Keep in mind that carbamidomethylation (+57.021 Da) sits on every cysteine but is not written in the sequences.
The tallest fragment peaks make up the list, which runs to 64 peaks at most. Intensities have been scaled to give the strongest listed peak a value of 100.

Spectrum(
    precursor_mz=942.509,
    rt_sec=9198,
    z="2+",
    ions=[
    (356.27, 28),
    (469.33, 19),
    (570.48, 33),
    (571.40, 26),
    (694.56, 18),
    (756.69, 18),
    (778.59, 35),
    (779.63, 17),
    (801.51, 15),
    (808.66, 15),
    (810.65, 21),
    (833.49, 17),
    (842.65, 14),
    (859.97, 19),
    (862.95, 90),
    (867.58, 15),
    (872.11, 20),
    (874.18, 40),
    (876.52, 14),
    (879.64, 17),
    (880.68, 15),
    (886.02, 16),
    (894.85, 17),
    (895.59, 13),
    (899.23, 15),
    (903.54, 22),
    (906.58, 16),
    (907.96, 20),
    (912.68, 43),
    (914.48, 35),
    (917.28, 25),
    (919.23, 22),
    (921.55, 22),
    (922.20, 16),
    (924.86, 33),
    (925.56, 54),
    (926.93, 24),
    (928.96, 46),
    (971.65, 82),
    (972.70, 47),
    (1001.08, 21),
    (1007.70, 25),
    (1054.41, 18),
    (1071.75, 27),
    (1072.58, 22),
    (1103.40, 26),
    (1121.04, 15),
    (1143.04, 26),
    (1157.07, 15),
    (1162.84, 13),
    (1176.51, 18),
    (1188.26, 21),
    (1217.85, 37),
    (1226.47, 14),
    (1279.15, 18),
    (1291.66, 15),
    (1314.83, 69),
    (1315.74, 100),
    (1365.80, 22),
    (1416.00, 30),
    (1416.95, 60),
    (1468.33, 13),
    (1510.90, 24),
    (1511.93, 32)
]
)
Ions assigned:
y9 971.65
y11 +FV 1217.85
y12 +P 1314.83
y13 +T 1416.00
b3 +(carb)-VNV 356.27
b4 +L 469.33
b5 +T 570.48
y14-H2O 1510.90
b8-H2O 895.59
y9 M+1 972.70
Possible peptides:
  (carb)-VNVLTPFVPAELIGEDK: 0.25
Observed mass: 1883.003 Da

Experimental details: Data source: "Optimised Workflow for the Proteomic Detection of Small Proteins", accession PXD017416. The specimen is from Bacillus subtilis subsp. subtilis str. 168. The digesting enzyme was trypsin. Note that fragmentation was by CID. The fragment scans are low resolution (about ±0.5 m/z).